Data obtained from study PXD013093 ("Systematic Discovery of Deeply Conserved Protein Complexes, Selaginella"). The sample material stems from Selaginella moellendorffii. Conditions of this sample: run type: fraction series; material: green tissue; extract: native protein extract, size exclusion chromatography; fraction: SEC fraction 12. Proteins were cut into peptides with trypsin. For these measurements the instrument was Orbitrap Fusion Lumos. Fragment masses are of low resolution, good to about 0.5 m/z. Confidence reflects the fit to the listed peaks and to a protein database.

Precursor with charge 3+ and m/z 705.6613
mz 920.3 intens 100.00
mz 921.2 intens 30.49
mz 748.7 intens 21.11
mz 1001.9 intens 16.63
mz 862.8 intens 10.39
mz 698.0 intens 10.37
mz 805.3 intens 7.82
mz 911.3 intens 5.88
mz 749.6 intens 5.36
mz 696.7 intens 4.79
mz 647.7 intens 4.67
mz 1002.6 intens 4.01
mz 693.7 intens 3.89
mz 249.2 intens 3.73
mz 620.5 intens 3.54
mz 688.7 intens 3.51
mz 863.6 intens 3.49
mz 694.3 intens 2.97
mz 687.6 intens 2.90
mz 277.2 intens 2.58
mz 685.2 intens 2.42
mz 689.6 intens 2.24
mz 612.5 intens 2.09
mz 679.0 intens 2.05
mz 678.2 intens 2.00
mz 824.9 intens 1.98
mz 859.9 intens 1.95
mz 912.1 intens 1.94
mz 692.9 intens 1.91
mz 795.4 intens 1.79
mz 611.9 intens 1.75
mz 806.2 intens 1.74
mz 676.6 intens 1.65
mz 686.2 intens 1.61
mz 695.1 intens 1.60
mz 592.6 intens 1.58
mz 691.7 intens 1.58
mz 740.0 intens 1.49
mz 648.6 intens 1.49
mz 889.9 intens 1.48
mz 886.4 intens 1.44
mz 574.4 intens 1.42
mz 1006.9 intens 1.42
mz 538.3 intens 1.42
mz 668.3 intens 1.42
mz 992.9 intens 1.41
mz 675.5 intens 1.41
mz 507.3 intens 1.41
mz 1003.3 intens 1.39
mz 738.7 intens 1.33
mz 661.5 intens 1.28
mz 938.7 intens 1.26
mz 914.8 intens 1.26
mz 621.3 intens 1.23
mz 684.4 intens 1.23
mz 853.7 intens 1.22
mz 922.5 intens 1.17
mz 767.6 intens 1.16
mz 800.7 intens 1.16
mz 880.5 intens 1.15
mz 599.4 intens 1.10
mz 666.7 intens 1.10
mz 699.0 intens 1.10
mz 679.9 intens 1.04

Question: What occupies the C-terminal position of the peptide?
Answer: R, that is, arginine.

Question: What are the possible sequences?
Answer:
1. LYDDLTTAFHNLEDEYR (99%)

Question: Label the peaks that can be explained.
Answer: [(698.0, "y11^2"), (748.7, "y12^2"), (862.8, "y14^2"), (920.3, "y15^2"), (1001.9, "y16^2"), (277.2, "b2"), (620.5, "b5"), (249.2, "a2"), (621.3, "b5 isotope")]